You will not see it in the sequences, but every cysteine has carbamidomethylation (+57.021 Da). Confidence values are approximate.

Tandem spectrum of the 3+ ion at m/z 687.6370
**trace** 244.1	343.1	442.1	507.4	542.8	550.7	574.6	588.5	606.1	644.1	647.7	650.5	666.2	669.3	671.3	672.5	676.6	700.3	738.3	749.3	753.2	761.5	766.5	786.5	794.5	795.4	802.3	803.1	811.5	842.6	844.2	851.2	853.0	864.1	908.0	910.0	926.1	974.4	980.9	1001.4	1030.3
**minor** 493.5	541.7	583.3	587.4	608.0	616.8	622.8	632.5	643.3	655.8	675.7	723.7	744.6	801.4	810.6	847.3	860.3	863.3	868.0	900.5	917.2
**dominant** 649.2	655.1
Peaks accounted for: y2 at 244.1, y5 at 587.4, y6 at 700.3, y7 at 863.3, y10^2 at 608.0, y13^2 at 810.6, y15^2 at 917.2, y16^2 at 974.4, b3 at 343.1, b4 at 442.1, b6 at 666.2, b7 at 847.3, y13-98^2 at 761.5, y15-98^2 at 868.0, b7-98 at 749.3, b9-98^2 at 507.4, b11-98^2 at 632.5, b13-98^2 at 753.2, b15-18^2 at 900.5, b6-17 or y11-98^2 at 649.2, prec-98^3 at 655.1, y5 13C at 588.5
Best match: LDNVSHT[Phospho]PS[Phospho]SYIETLPK
How sure: about even
Alternatives: LDNVSHT[Phospho]PSS[Phospho]YIETLPK - less likely; LDNVS[Phospho]HTPS[Phospho]SYIETLPK - less likely; LDNVS[Phospho]HTPSS[Phospho]YIETLPK - less likely
Protein match: Nucleosome assembly protein 1-like 4 (Nap1l4, Q78ZA7)
Species: Mus musculus
Observed mass: 2059.889 Da

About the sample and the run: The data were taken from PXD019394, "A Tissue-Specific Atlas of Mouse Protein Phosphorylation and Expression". This one is from Mus musculus. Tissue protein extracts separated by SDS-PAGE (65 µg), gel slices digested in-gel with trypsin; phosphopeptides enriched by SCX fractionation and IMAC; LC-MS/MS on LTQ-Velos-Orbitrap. Recorded for this sample: run type: fraction series; material: testis; extract: phosphopeptides, SCX-IMAC enrichment; fraction: 4. Enzymatic digestion was performed using trypsin. Spectra were acquired by CID fragmentation. Expect fragment mass errors of up to 0.5 m/z.